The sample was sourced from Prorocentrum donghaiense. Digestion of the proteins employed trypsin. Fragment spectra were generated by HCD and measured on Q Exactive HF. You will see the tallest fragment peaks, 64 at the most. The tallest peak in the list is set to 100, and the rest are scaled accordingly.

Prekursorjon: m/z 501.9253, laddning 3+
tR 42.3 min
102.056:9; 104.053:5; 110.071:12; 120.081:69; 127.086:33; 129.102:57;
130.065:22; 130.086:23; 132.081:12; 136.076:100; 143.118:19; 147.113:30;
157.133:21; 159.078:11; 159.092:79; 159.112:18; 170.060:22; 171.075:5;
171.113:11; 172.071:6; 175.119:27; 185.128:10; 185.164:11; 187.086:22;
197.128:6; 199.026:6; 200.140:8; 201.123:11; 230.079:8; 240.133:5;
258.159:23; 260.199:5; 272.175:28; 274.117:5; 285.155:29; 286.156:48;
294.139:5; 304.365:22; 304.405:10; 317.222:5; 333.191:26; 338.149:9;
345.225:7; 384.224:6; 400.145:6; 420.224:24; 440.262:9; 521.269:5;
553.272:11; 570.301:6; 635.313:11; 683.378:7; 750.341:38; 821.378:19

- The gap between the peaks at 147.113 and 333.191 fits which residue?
  They sit 186.078 apart, and that matches tryptophan (W) (residue mass 186.079).

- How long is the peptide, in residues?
  Residues: 13.

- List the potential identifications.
  1. VWIGNLADNTSWK: near certain

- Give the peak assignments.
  {"129.10": "y1-H2O", "130.09": "y1-NH3", "147.11": "y1", "159.09": "immonium W", "258.16": "a2", "285.16": "internal IGN", "286.16": "b2", "333.19": "y2", "420.22": "y3", "521.27": "y4", "553.27": "y10 2+", "570.30": "b5", "635.31": "y5", "683.38": "b6", "750.34": "y6", "821.38": "y7"}